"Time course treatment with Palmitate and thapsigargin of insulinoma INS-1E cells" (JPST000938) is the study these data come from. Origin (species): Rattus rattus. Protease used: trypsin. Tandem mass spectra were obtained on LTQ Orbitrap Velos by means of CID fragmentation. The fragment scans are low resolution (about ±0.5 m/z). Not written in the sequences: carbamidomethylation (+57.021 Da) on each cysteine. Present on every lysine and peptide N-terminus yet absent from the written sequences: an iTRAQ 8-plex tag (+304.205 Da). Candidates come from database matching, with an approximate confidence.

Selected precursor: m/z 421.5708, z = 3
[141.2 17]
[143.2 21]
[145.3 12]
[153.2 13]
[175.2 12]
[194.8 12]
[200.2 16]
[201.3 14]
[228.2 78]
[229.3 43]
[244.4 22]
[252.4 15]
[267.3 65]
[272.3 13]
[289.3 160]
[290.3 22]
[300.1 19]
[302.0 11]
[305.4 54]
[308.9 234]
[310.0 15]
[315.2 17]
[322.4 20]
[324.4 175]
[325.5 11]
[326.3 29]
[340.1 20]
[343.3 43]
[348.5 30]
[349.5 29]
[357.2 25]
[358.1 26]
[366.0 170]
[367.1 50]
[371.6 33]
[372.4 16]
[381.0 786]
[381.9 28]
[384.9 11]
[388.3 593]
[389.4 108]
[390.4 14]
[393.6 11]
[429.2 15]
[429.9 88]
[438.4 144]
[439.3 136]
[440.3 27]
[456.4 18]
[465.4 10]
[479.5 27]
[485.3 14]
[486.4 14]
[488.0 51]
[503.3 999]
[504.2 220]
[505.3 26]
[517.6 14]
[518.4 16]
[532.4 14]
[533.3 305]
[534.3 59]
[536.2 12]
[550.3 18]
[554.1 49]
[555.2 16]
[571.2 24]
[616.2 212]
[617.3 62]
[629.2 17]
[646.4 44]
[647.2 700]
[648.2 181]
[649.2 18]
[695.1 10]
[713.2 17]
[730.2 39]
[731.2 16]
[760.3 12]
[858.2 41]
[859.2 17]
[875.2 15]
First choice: DINLDVNR (confidence 0.55) or IDNLDVNR (confidence 0.40)
The fragments do not clearly separate these candidates.
Assignments, taking the likeliest candidate: 503.3 y4 | 381.0 b4^2+ | 647.2 b3 | 388.3 y3 | 533.3 b2 | 308.9 y5^2+ | 504.2 y4 M+1 | 616.2 y5 | 648.2 b3 M+1 | 324.4 b3^2+ | 366.0 y6^2+ | 289.3 y2 | 438.4 b5^2+ | 389.4 y3 M+1 | 617.3 y5 M+1 | 534.3 b2 M+1 | 488.0 b6^2+